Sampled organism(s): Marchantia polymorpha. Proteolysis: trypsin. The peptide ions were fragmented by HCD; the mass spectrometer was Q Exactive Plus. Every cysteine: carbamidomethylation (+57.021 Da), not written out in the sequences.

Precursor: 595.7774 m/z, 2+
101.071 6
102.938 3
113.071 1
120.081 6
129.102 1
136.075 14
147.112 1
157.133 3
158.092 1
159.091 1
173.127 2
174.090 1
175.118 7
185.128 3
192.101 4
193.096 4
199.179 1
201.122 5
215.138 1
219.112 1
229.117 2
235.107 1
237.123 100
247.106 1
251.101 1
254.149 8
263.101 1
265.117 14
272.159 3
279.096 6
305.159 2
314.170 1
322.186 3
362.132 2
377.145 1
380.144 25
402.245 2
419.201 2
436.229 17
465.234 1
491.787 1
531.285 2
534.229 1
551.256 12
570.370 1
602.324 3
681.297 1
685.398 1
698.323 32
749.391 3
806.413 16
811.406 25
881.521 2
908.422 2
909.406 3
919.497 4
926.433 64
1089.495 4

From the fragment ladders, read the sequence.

A precursor at m/z 595.7774 with charge 2+ means a neutral mass of 1189.540 Da.

In the y series, reading runs from the C-terminus and begins at water plus a proton (19.018):
y1 175.118: +156.100 = R
y2 322.186: +147.068 = F
y3 436.229: +114.043 = N
y4 551.256: +115.027 = D
y5 698.323: +147.067 = F
y6 811.406: +113.083 = L/I
y7 926.433: +115.027 = D
y8 1089.495: +163.062 = Y
Interval from the last y ion to the full peptide (MH+): 101.05 = T

b series (read from the N-terminus; start 1.007, a proton):
b2 265.117: +264.110 = tentatively T + Y, order unknown
b3 380.144: +115.027 = D

Calculated mass 1189.540 Da; matched peptide TYDLFDNFR. Caveat: nothing in these steps tells L from I.

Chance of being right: 0.99
Explained peaks: 175.12 y1+, 322.19 y2+, 436.23 y3+, 551.26 y4+, 698.32 y5+, 811.41 y6+, 926.43 y7+, 1089.50 y8+, 265.12 b2+, 380.14 b3+, 158.09 y1-NH3+, 305.16 y2-NH3+, 419.20 y3-NH3+, 534.23 y4-NH3+, 681.30 y5-NH3+, 908.42 y7-H2O+, 909.41 y7-NH3+, 247.11 b2-H2O+, 362.13 b3-H2O+, 237.12 a2+, 201.12 internal-DL-CO, 229.12 internal-DL, 235.11 internal-FD-CO, 251.10 internal-YD-CO, 263.10 internal-FD, 279.10 internal-YD, 377.15 internal-FDN, 120.08 Imm-F, 136.08 Imm-Y
Probably mixed in: ASLLGFAEGVAR, 2+, precursor 595.83. Ions: 272.16 b3+, 402.25 y4+, 531.29 y5+, 602.32 y6+, 749.39 y7+, 806.41 y8+, 919.50 y9+